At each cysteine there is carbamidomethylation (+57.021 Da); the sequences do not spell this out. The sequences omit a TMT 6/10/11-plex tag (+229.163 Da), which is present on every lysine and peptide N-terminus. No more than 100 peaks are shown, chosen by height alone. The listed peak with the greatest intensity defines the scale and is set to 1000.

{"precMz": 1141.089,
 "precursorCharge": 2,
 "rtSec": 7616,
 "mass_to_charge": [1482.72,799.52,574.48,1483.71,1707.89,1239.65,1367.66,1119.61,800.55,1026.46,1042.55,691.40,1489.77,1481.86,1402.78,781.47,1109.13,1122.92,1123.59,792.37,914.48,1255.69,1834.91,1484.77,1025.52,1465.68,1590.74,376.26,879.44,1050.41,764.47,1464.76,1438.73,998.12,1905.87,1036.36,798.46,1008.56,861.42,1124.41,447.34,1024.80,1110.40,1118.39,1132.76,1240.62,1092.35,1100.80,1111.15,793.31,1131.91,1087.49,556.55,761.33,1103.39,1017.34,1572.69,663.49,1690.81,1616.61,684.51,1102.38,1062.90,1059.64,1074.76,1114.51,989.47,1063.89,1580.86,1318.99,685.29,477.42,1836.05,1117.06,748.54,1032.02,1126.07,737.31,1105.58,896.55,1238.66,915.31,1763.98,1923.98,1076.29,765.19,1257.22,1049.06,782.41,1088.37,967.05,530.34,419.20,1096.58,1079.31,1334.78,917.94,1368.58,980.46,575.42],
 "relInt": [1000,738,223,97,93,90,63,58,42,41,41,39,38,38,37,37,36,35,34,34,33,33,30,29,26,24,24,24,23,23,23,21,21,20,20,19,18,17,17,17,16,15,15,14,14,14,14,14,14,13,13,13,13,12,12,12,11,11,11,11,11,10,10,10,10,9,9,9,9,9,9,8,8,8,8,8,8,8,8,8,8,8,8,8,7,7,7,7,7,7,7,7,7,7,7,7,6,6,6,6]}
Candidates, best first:
1. GCPFTSFNVQDPQPTK (prob. 0.99)
Elemental formula: C96[13C]8H159N23[15N]2O30S | Explained intensity: 77% | Bond coverage: 11 of 15 | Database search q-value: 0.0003 | Taxon: Mus musculus | Neutral mass: 2280.163 Da
Matched peaks: y1 = 376.26; y3 = 574.48; y3 iso1 = 575.42; b4 = 691.40; a5 = 764.47; y5-H2O = 781.47; b5 = 792.37; b5 iso1 = 793.31; y5 = 799.52; y5 iso1 = 800.55; b6 = 879.44; y6 = 914.48; y6 iso1 = 915.31; y15 2+ = 998.12; y7-NH3 = 1025.52; b7 = 1026.46; y7 = 1042.55; b9 = 1239.65; b9 iso1 = 1240.62; y9 = 1255.69; b10 = 1367.66; b10 iso1 = 1368.58; y10 = 1402.78; b11-H2O = 1464.76; b11-NH3 = 1465.68; b11 = 1482.72; b11 iso1 = 1483.71; y11 = 1489.77; y12 = 1590.74; b13 = 1707.89; y14 = 1834.91; y14 iso1 = 1836.05

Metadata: Sample origin: Mus musculus. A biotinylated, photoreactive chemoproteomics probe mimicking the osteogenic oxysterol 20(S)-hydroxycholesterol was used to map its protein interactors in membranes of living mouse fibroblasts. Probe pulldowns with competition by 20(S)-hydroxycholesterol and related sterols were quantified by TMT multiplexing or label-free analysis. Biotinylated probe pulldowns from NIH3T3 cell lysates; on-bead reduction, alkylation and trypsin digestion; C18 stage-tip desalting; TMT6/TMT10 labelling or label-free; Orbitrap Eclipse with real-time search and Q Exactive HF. Experimental condition: strain: NIH3T3; material: cell lysate; extract: biotinylated 20(S)-hydroxycholesterol probe pulldown; method: TMT6plex labelling, real-time search. Digestion of the proteins employed trypsin. The fragments were produced by CID. Fragment tolerance: 0.5 m/z.